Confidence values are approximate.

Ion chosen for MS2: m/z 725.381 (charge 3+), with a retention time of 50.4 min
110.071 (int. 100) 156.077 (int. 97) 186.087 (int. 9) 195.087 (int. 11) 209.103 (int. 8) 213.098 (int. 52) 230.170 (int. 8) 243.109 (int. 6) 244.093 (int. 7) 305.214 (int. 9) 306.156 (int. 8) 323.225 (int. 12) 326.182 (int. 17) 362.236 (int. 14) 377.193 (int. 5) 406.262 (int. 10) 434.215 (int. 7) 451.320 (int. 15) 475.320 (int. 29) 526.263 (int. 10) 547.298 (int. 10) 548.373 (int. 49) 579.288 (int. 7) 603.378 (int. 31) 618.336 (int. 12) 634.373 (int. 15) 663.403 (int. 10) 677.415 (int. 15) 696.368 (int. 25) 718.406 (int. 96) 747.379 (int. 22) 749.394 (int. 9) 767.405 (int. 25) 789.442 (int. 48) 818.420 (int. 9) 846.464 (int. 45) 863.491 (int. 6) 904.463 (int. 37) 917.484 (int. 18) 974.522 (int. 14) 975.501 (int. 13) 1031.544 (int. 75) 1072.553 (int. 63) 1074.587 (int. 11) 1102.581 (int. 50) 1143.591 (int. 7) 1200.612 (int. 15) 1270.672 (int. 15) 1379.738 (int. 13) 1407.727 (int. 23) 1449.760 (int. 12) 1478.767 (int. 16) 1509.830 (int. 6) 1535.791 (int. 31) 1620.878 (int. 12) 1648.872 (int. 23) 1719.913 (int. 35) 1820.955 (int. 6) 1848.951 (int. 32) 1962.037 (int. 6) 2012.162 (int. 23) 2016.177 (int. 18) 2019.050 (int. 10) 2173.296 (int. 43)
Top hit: [TMTpro]-GLQDAGQGAPAHAGLAELGH, near certain
Calculated mass: 2173.1201 Da; Share of listed intensity explained: 79%; Protein's organism: Rattus norvegicus; Stretches of unproven order: none
Labelled peaks: 110.07 imm. H, 156.08 y1, 186.09 int(GQ), 195.09 y2-H2O, 209.10 int(AH), 213.10 y2, 243.11 int(GQG), 244.09 int(QD), 305.21 cleaved tag, 306.16 int(PAH), 326.18 y3, 362.24 b1, 377.19 int(APAH), 434.22 int(PAHAG), 475.32 b2, 526.26 y5, 547.30 int(PAHAGL), 603.38 b3, 696.37 y7, 718.41 b4, 749.39 y8-H2O, 767.41 y8, 789.44 b5, 846.46 b6, 904.46 y9, 974.52 b7, 975.50 y10, 1031.54 b8, 1072.55 y11, 1074.59 a9, 1102.58 b9, 1143.59 y12, 1200.61 y13, 1270.67 b11, 1379.74 a12, 1407.73 b12, 1478.77 b13, 1535.79 b14, 1620.88 a15, 1648.87 b15, 1719.91 b16, 1820.96 a17, 1848.95 b17, 1962.04 b18, 2019.05 b19

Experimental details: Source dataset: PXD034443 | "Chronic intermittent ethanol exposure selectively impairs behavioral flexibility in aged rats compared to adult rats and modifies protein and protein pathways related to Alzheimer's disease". Material from Rattus norvegicus was analysed. Recorded for this sample: material: hippocampus; time: aged (70 weeks old at start); tmt mix: ethanol gavage and water gavage rats; fraction: 16. Cleavage enzyme: trypsin. The spectra were recorded on Q Exactive HF.